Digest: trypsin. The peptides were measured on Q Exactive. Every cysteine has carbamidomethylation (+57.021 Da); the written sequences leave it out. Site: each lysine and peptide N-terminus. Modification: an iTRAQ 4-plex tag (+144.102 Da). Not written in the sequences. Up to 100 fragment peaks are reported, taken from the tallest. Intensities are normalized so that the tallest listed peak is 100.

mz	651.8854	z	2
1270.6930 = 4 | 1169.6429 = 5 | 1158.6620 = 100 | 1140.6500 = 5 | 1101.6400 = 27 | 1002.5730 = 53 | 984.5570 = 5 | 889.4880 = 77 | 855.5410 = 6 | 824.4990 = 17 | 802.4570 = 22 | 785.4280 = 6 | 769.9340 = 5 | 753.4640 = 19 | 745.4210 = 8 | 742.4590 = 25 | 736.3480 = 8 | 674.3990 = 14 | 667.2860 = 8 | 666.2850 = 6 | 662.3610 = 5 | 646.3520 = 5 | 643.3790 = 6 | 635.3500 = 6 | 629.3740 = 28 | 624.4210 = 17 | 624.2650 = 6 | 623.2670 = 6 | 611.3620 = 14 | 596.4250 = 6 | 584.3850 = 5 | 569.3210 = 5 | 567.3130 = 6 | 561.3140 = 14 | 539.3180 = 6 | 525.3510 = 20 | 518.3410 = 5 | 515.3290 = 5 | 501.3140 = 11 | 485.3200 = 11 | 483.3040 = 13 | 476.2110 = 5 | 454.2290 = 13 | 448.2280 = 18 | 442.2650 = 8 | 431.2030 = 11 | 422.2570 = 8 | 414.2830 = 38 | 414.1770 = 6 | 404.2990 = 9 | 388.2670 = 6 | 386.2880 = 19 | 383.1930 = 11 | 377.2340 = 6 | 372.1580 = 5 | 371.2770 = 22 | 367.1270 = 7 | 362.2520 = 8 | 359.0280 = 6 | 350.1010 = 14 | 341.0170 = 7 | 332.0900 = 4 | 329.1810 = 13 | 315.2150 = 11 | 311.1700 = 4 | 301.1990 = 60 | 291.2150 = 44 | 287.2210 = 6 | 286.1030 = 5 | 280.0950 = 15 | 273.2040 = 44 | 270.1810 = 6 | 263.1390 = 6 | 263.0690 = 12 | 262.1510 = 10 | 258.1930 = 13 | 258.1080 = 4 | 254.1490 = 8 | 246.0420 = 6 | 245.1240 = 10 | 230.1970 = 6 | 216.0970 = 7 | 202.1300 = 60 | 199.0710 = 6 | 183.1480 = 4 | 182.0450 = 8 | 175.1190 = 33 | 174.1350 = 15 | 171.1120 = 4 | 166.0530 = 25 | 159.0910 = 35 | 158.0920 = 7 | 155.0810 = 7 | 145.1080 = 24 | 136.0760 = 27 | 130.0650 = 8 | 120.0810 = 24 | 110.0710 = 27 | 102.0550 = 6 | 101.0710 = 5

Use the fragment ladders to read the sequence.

The precursor's neutral mass is 1301.756 Da, given m/z 651.8854 and charge 2+.

y series, read from the C-terminus, beginning at water plus a proton (19.018):
y1 175.1190: +156.1012 = R
y2 262.1510: +87.0320 = S
y3 448.2280: +186.0770 = W
y4 561.3140: +113.0860 = L/I
y5 674.3990: +113.0850 = L/I
y6 802.4570: +128.0580 = Q
y7 889.4880: +87.0310 = S
y8 1002.5730: +113.0850 = L/I
y9 1101.6400: +99.0670 = V
Intact peptide (MH+) less the final y ion: 201.12 = G with the terminal +144.10

The b ladder begins at 1.007 (a proton) and is read from the N-terminus:
b1 202.1300: +201.1227 = G with the terminal +144.10
b2 301.1990: +99.0690 = V
b3 414.2830: +113.0840 = L/I
b4 501.3140: +87.0310 = S
b5 629.3740: +128.0600 = Q
b6 742.4590: +113.0850 = L/I
b7 855.5410: +113.0820 = L/I
How far from the last b ion to MH+ minus water? 429.21 = an open gap

Calculated mass 1301.758 Da; matched peptide GVLSQLIWSR. Caveat: nothing in these steps tells L from I.

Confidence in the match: confident
Peak identities: {"101.0710": "imm Q", "145.1080": "cleaved tag", "158.0920": "y1-NH3", "159.0910": "imm W", "174.1350": "a1", "175.1190": "y1", "202.1300": "b1", "216.0970": "int SQ", "245.1240": "y2-NH3", "262.1510": "y2", "273.2040": "a2", "301.1990": "b2", "311.1700": "int LSQ-H2O", "329.1810": "int LSQ", "386.2880": "a3", "414.2830": "b3", "431.2030": "y3-NH3", "442.2650": "int LSQL", "448.2280": "y3", "483.3040": "b4-H2O", "501.3140": "b4", "561.3140": "y4", "611.3620": "b5-H2O", "629.3740": "b5", "643.3790": "precursor-NH3^2", "674.3990": "y5", "742.4590": "b6", "785.4280": "y6-NH3", "802.4570": "y6", "855.5410": "b7", "889.4880": "y7", "984.5570": "y8-H2O", "1002.5730": "y8", "1101.6400": "y9"}